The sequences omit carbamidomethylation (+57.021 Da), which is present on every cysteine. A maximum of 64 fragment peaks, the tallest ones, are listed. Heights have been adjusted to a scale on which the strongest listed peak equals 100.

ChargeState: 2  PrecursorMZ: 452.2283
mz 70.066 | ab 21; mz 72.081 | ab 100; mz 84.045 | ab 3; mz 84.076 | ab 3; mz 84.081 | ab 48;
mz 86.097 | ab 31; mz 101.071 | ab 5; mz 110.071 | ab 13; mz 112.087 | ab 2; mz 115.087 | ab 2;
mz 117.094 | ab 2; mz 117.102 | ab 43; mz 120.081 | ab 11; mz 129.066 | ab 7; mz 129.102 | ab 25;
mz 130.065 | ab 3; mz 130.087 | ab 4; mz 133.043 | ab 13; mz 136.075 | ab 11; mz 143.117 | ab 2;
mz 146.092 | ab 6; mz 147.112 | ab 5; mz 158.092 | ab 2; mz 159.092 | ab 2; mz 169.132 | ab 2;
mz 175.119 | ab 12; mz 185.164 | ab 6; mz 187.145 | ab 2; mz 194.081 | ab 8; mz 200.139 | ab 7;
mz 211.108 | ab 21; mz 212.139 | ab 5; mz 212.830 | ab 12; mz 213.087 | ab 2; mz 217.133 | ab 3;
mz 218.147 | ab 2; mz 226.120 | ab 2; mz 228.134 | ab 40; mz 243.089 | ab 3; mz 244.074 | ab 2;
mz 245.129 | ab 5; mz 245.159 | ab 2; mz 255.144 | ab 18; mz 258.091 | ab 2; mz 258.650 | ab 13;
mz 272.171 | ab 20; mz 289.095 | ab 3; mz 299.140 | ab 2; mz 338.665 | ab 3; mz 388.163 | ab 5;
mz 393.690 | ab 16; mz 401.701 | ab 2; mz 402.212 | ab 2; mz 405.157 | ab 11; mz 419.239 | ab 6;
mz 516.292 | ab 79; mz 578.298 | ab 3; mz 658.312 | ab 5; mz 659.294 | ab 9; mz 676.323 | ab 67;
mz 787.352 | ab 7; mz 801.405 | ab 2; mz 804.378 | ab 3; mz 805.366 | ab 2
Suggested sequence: VQCPFPR
Confidence: 99%
Elemental formula: C40H62N12O10S | Calculated monoisotopic mass: 902.4433 Da | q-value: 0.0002 | Residues the ladder does not order: none
Annotation:
| m/z | ion |
|---|---|
| 70.066 | immonium P |
| 72.081 | immonium V |
| 84.045 | immonium Q-NH3 |
| 101.071 | immonium Q |
| 112.087 | immonium R-NH3 |
| 120.081 | immonium F |
| 133.043 | immonium C(cam) |
| 158.092 | y1-NH3 |
| 175.119 | y1 |
| 200.139 | a2 |
| 211.108 | b2-NH3 |
| 217.133 | internal PF-CO |
| 228.134 | b2 |
| 245.129 | internal PF |
| 255.144 | y2-NH3 |
| 258.091 | internal CP |
| 258.650 | y4^2+ |
| 272.171 | y2 |
| 289.095 | internal QC |
| 338.665 | y5^2+ |
| 388.163 | b3 |
| 402.212 | y3-NH3 |
| 405.157 | internal CPF |
| 419.239 | y3 |
| 516.292 | y4 |
| 659.294 | y5-NH3 |
| 676.323 | y5 |
| 787.352 | y6-NH3 |
| 804.378 | y6 |

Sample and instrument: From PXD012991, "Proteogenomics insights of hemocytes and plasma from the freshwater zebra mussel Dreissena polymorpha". The origin of the sample is Dreissena polymorpha. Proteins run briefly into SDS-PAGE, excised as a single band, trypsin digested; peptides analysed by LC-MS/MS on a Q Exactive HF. The digestion used trypsin.